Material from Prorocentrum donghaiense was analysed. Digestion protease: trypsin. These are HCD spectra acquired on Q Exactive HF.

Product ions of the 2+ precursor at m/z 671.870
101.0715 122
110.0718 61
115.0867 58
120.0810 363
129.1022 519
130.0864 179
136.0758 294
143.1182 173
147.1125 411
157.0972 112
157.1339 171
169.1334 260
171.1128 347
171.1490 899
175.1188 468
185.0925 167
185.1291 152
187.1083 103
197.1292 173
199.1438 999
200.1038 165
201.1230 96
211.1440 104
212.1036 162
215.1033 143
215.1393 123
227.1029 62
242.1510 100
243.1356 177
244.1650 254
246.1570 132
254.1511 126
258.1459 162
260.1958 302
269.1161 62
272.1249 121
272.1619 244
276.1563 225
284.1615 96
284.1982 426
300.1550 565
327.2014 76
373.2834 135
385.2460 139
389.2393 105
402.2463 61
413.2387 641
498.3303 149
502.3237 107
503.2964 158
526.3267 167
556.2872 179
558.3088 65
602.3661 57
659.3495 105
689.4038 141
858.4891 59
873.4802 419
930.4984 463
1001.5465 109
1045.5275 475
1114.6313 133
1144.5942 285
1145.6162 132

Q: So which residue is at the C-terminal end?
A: Arginine, i.e. R.

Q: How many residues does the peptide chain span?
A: Residues: 14.

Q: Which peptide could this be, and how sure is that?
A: VVVDGPSSVTGVAR (99%)

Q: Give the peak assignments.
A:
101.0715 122 ?
110.0718 61 ?
115.0867 58 ?
120.0810 363 ?
129.1022 519 ?
130.0864 179 ?
136.0758 294 ?
143.1182 173 ?
147.1125 411 ?
157.0972 112 ?
157.1339 171 ?
169.1334 260 ?
171.1128 347 ?
171.1490 899 a2
175.1188 468 y1
185.0925 167 ?
185.1291 152 ?
187.1083 103 ?
197.1292 173 ?
199.1438 999 b2
200.1038 165 ?
201.1230 96 ?
211.1440 104 ?
212.1036 162 ?
215.1033 143 ?
215.1393 123 ?
227.1029 62 ?
242.1510 100 ?
243.1356 177 ?
244.1650 254 ?
246.1570 132 y2
254.1511 126 ?
258.1459 162 int. VTG
260.1958 302 ?
269.1161 62 ?
272.1249 121 int. VDG
272.1619 244 ?
276.1563 225 ?
284.1615 96 ?
284.1982 426 ?
300.1550 565 ?
327.2014 76 ?
373.2834 135 ?
385.2460 139 a4
389.2393 105 ?
402.2463 61 y4
413.2387 641 b4
498.3303 149 ?
502.3237 107 ?
503.2964 158 y5
526.3267 167 ?
556.2872 179 ?
558.3088 65 ?
602.3661 57 y6
659.3495 105 ?
689.4038 141 y7
858.4891 59 ?
873.4802 419 y9
930.4984 463 y10
1001.5465 109 ?
1045.5275 475 y11
1114.6313 133 ?
1144.5942 285 y12
1145.6162 132 ?

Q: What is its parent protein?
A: Large ribosomal subunit protein eL14 domain-containing protein (PCOR1329_LOCUS5864, A0ABN9Q0M9, Prorocentrum cordatum), residues 37 to 50.

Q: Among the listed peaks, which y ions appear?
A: y1, y2, y4, y5, y6, y7, y9, y10, y11 and y12.

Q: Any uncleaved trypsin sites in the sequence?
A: It has none.